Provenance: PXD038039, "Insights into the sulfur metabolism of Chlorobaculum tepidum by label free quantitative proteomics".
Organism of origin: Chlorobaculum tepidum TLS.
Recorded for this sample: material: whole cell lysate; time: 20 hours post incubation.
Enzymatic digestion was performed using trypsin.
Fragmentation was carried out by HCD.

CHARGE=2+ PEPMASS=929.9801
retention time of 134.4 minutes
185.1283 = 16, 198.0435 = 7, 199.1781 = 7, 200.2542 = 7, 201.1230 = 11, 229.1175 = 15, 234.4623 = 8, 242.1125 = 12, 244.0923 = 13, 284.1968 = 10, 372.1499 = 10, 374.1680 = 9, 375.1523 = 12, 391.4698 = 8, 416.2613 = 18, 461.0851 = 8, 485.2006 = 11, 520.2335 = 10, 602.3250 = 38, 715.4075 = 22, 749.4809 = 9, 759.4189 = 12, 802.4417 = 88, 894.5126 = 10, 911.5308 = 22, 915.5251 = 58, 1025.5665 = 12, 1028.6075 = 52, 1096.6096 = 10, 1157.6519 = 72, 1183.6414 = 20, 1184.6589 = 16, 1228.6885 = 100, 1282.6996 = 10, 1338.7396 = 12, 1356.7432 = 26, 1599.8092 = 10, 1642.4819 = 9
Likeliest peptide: TSADQQAELLSLGEAVAR (0.99)
Mods: none
Molecular formula: C77H131N23O30
Monoisotopic mass: 1857.9432 Da
Intensity explained: 69%
Backbone bonds with an ion: 10 of 17
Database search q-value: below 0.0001
Measured neutral mass: 1857.946 Da
What each peak is: {"416.2613": "y4", "602.3250": "y6", "715.4075": "y7", "802.4417": "y8", "915.5251": "y9", "1028.6075": "y10", "1157.6519": "y11", "1228.6885": "y12", "1356.7432": "y13", "375.1523": "b4", "1338.7396": "y13-H2O", "242.1125": "b3-H2O", "485.2006": "b5-H2O", "201.1230": "LS internal", "244.0923": "DQ internal", "372.1499": "DQQ internal"}